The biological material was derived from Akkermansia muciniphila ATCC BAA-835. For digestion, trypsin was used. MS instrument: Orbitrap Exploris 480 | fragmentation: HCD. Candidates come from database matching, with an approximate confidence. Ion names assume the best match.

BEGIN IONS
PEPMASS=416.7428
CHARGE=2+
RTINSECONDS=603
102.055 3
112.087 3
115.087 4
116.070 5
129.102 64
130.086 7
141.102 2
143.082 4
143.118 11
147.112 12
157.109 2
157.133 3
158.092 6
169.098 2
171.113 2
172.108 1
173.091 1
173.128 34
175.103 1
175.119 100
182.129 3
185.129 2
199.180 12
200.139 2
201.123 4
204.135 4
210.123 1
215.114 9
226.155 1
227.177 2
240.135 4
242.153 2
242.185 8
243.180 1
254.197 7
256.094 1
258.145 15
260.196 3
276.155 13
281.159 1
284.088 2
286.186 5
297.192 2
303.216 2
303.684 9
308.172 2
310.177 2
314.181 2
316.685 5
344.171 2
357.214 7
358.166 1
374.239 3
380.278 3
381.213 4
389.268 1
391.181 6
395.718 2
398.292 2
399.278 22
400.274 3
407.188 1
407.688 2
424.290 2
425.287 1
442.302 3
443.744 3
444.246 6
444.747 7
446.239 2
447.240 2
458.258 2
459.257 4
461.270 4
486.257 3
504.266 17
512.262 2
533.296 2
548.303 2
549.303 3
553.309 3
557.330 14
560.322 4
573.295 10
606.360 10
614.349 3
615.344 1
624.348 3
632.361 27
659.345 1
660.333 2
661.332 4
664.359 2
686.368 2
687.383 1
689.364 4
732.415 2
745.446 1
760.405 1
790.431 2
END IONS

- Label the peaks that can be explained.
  {"147.11": "y1", "276.16": "y2", "391.18": "y3", "504.27": "y4", "632.36": "y5", "316.69": "y5 2+", "745.45": "y6", "201.12": "b2", "442.30": "b4", "557.33": "b5", "686.37": "b6", "129.10": "y1-H2O", "130.09": "y1-NH3", "258.15": "y2-H2O", "486.26": "y4-H2O", "614.35": "y5-H2O", "308.17": "y5-NH3 2+", "424.29": "b4-H2O", "173.13": "a2", "357.21": "internal KLD", "102.06": "Imm-E"}

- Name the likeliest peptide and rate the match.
  SLKLDEK - high

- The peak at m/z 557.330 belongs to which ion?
  m/z 557.330 represents b5, namely the first 5 residues (SLKLD), charge 1+.

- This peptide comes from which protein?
  DNA 3'-5' helicase (Amuc_0683, B2UPY5), residues 144 to 150.

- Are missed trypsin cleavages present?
  Number missed: 1, directly after K3.

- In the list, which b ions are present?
  b2, b4, b5 and b6.